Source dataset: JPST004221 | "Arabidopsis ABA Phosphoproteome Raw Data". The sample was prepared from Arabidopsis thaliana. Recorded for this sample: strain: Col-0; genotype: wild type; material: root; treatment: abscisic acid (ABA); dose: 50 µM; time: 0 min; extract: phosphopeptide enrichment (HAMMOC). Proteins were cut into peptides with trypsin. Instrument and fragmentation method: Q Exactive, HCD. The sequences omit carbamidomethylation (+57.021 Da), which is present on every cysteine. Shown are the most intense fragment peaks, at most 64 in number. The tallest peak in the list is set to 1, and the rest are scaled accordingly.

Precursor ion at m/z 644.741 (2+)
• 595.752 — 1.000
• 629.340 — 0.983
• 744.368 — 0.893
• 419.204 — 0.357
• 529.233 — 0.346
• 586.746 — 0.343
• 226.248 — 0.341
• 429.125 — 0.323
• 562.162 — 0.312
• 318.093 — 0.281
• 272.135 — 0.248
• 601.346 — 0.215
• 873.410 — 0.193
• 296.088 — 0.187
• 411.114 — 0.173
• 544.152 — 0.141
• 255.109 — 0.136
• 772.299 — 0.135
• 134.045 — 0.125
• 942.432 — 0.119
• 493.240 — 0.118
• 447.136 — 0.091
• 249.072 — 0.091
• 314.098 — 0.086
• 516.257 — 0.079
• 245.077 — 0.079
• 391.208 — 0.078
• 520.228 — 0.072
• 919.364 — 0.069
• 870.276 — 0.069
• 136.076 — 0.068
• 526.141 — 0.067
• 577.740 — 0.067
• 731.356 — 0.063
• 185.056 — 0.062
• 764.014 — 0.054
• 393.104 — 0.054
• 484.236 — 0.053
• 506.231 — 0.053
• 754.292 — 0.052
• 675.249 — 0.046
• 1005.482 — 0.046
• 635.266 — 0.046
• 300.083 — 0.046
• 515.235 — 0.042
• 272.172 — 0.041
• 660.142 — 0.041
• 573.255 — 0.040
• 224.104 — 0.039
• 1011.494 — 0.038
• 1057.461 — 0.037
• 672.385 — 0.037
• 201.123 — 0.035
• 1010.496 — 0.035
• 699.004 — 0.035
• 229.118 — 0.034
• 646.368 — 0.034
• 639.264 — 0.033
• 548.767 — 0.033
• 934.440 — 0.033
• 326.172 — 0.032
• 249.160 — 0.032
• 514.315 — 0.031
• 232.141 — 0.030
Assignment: DRFPLDES[+79.9663]DD
Probability correct: 99%
Mods: phosphorylation on S8 | Share of listed intensity explained: 67% | Bond coverage: 8 of 9 | Precursor neutral mass: 1287.467 Da
What each peak is:
| m/z | ion |
|---|---|
| 134.045 | y1 |
| 201.123 | int LD-CO |
| 229.118 | int LD |
| 245.077 | int DE |
| 249.072 | y2 |
| 255.109 | b2-NH3 |
| 272.135 | b2 |
| 318.093 | y3-H3PO4 |
| 326.172 | int PLD |
| 391.208 | a3 |
| 419.204 | b3 |
| 447.136 | y4-H3PO4 |
| 514.315 | int RFPL |
| 516.257 | b4 |
| 529.233 | b9-H3PO4++ |
| 562.162 | y5-H3PO4 |
| 595.752 | precursor-H3PO4++ |
| 601.346 | a5 |
| 629.340 | b5 |
| 660.142 | y5 |
| 675.249 | y6-H3PO4 |
| 744.368 | b6 |
| 772.299 | y7-H3PO4 |
| 870.276 | y7 |
| 873.410 | b7 |
| 919.364 | y8-H3PO4 |
| 942.432 | b8-H3PO4 |
| 1057.461 | b9-H3PO4 |